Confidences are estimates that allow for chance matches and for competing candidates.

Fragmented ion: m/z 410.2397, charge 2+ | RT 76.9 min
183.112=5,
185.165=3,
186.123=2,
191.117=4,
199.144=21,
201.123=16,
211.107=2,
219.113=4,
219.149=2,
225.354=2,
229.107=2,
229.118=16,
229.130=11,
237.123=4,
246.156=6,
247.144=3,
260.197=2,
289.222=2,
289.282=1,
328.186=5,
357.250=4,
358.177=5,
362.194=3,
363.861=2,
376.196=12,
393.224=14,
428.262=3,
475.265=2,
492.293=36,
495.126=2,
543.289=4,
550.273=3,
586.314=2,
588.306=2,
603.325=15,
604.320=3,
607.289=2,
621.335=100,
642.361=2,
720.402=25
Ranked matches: {"VVEVFAR": 0.99}
Molecular formula: C38H62N10O10
Theoretical neutral mass: 818.4650 Da
Error: -0.2 ppm
Explained intensity: 83%
Bonds covered: 5 of 6
Organism: Chlorobaculum tepidum
Matched peaks:
- y2, 246.156
- y3, 393.224
- y4, 492.293
- y5, 621.335
- y6, 720.402
- b2, 199.144
- b3, 328.186
- y2-NH3, 229.130
- y3-NH3, 376.196
- y4-NH3, 475.265
- y5-H2O, 603.325
- internal FA-CO, 191.117
- internal VE-CO, 201.123
- internal VE-H2O, 211.107
- internal FA, 219.113
- internal VF-CO, 219.149
- internal VE, 229.118
- internal VF, 247.144

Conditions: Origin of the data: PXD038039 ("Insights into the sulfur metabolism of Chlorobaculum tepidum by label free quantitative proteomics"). Sample organism: Chlorobaculum tepidum TLS. Experimental condition: material: whole cell lysate; time: 20 hours post incubation. Digestion protease: trypsin. How were the ions fragmented? By HCD.